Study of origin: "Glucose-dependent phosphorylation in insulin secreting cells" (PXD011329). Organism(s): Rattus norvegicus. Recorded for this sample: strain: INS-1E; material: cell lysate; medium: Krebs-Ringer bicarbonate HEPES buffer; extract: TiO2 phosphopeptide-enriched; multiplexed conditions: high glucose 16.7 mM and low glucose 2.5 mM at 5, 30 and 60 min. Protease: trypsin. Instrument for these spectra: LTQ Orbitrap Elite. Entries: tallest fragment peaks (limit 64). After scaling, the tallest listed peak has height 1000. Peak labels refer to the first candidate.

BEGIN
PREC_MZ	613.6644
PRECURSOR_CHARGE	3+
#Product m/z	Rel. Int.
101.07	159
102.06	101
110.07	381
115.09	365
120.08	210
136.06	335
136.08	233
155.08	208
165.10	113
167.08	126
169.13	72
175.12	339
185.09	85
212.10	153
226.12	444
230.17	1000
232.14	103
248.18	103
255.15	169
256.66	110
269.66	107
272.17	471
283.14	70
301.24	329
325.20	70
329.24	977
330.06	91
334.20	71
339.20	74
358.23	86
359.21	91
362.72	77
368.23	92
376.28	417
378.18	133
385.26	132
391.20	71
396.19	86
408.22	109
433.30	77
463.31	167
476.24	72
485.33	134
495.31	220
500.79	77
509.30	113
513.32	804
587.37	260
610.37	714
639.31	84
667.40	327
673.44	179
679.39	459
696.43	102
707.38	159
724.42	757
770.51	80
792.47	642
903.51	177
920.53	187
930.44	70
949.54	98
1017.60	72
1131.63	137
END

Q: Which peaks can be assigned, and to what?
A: 101.07 (immonium Q), 155.08 (int(PG)), 167.08 (int(PS-H2O)), 175.12 (y1), 185.09 (int(PS)), 212.10 (int(PGG)), 226.12 (int(PQ)), 230.17 (whole tag), 255.15 (y2-NH3), 272.17 (y2), 283.14 (int(GPQ)), 301.24 (a1), 329.24 (b1), 339.20 (int(PQL)), 368.23 (y3-NH3), 385.26 (y3), 396.19 (int(PSPGG)), 485.33 (a3), 495.31 (b3-H2O), 509.30 (y9-H3PO4^2), 513.32 (b3), 667.40 (b5), 679.39 (y6-H3PO4), 696.43 (a6), 724.42 (b6), 792.47 (y7-H3PO4), 920.53 (y8-H3PO4), 1131.63 (b10-H3PO4)

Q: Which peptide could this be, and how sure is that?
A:
* (tmt)-VPSPGGPQLS(ph)PQLPR [very strong, 98%]

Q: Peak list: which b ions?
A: b1, b3, b5 and b6.

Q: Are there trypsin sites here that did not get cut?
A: Zero missed sites.

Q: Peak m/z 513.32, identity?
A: The peak at m/z 513.32 comes from b3, that is, the first 3 residues (VPS), charge 1+.